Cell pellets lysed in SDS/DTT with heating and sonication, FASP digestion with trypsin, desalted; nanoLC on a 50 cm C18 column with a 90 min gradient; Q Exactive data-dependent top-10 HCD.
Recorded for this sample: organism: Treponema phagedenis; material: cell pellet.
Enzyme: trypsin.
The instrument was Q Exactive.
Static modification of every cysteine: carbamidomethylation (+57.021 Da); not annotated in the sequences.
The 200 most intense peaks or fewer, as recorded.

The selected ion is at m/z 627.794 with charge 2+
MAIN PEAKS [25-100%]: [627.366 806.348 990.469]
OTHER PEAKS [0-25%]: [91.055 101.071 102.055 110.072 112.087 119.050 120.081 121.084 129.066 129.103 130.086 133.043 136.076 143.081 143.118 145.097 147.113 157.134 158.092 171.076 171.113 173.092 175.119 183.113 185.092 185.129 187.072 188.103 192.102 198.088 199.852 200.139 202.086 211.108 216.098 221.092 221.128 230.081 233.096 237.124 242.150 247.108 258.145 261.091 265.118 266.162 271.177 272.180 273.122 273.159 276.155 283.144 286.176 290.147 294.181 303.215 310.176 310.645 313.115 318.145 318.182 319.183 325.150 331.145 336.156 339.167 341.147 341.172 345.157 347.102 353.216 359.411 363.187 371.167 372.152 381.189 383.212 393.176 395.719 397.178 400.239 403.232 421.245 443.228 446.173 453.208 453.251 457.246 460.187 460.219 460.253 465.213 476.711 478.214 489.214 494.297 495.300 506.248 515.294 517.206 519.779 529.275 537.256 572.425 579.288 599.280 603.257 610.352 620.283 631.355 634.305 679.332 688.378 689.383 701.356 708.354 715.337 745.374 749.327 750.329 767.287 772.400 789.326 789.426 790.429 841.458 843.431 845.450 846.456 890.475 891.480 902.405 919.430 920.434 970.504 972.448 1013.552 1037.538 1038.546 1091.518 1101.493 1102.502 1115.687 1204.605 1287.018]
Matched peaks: 806.348 [y7] | 990.469 [y9] | 919.430 [y8] | 247.108 [b2-H2O] | 318.145 [b3-H2O] | 136.076 [immonium Y] | 620.283 [y5] | 175.119 [y1] | 237.124 [a2] | 1091.518 [y10] | 749.327 [y6] | 265.118 [b2] | 460.253 [y4] | 157.134 [int. AL-CO] | 336.156 [b3] | 173.092 [int. TA] | 290.147 [y2] | 603.257 [y5-NH3] | 158.092 [y1-NH3] | 171.113 [int. LG] | 920.434 [y8 13C] | 145.097 [int. TA-CO] | 789.326 [y7-NH3] | 185.129 [int. AL] | 273.122 [y2-NH3] | 460.219 [y8++] | 143.118 [int. LG-CO] | 102.055 [immonium E] | 242.150 [int. ALG] | 112.087 [immonium R-NH3] | 347.102 [int. GEC] | 310.645 [y5++] | 187.072 [int. GE] | 133.043 [immonium C(cam)] | 331.145 [int. CGI] | 403.232 [y3] | 902.405 [y8-NH3] | 286.176 [int. TAL] | 446.173 [int. CGID] | 460.187 [int. LGEC] | 443.228 [y4-NH3] | 537.256 [y10-H2O++] | 750.329 [y6 13C]
Candidate: YTALGECGIDR, 99%
Formula: C52H83N15O19S | Calculated monoisotopic mass: 1253.5710 Da | Intensity explained: 55% | Protein match: Hydrolase, TatD family (FUT82_12840, A0A0B7GZX3) | Neutral mass: 1253.573 Da | Residues whose order the peaks leave open: none
Another precursor seems to contribute: NTFTTGHSLFK, charge 2, m/z 626.82; its peaks: 147.113 [y1] | 216.098 [b2] | 294.181 [y2] | 494.297 [y4] | 631.355 [y5] | 688.378 [y6] | 789.426 [y7] | 890.475 [y8] | 1037.538 [y9]